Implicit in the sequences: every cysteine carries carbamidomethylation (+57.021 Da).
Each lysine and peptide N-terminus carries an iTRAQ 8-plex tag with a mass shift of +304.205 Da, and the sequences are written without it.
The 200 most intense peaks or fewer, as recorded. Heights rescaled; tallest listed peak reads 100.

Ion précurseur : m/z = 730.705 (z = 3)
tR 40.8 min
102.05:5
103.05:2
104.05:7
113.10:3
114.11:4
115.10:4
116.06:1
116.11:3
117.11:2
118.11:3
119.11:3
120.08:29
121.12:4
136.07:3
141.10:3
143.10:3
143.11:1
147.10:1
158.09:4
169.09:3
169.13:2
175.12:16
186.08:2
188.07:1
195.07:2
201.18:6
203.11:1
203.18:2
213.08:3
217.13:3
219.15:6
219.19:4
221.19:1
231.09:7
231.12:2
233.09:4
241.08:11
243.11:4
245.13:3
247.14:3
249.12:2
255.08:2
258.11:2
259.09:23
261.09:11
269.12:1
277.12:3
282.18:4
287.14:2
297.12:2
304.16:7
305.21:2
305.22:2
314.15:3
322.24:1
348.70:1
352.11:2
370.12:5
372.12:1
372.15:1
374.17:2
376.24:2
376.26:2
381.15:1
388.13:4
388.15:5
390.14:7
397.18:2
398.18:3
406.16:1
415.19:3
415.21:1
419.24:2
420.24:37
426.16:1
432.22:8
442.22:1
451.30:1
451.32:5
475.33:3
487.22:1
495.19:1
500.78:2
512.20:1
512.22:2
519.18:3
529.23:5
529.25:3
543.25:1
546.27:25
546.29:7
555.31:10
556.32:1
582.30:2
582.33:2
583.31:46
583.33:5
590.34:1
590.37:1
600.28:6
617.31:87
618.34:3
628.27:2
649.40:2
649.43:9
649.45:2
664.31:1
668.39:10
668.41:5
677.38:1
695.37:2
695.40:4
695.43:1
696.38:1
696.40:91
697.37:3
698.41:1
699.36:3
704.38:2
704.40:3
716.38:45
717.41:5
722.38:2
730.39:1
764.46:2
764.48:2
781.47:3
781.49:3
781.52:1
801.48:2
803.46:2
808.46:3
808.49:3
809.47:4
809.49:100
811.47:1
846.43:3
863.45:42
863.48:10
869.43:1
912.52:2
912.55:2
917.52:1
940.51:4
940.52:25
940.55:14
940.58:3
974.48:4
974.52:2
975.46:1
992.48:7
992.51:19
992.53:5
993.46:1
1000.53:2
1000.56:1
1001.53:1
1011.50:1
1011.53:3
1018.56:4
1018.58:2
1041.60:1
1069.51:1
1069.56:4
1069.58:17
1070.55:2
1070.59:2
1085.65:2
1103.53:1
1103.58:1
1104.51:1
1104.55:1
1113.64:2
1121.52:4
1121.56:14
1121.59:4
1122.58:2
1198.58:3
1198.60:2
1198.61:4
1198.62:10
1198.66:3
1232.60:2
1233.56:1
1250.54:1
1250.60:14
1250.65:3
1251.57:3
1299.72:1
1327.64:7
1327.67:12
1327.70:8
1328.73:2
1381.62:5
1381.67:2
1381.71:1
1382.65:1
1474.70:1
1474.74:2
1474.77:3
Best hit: DYLLMEEEFVANQER (near certain, 99%)
Mods: only the fixed ones; Matched intensity: 45%; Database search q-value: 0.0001
Identified fragments: 113.10 tag reporter, 114.11 tag reporter, 115.10 tag reporter, 116.11 tag reporter, 117.11 tag reporter, 118.11 tag reporter, 119.11 tag reporter, 121.12 tag reporter, 243.11 internal-NQ, 258.11 internal-QE, 287.14 y2-NH3+, 304.16 y2+, 390.14 internal-MEE, 406.16 internal-EEF, 415.19 y3-NH3+, 420.24 b1+, 432.22 y3+, 519.18 internal-MEEE, 529.23 y4-NH3+, 546.27 y4+, 555.31 a2+, 583.31 b2+, 600.28 y5-NH3+, 617.31 y5+, 668.39 a3+, 696.40 b3+, 699.36 y6-NH3+, 716.38 y6+, 809.47 b4+, 846.43 y7-NH3+, 863.45 y7+, 912.52 a5+, 940.51 b5+, 974.48 y8-H2O+, 975.46 y8-NH3+, 992.48 y8+, 1069.56 b6+, 1103.53 y9-H2O+, 1104.51 y9-NH3+, 1121.52 y9+, 1198.61 b7+, 1233.56 y10-NH3+, 1250.60 y10+, 1327.64 b8+, 1381.62 y11+, 1474.74 b9+

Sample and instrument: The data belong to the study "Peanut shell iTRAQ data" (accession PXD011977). The material is from Arachis hypogaea. The sample: run type: fraction series; material: shell; extract: high-pH reversed-phase peptide fraction; itraq channels: mixed treatment conditions. The digest was prepared with trypsin. Acquisition instrument: TripleTOF 5600.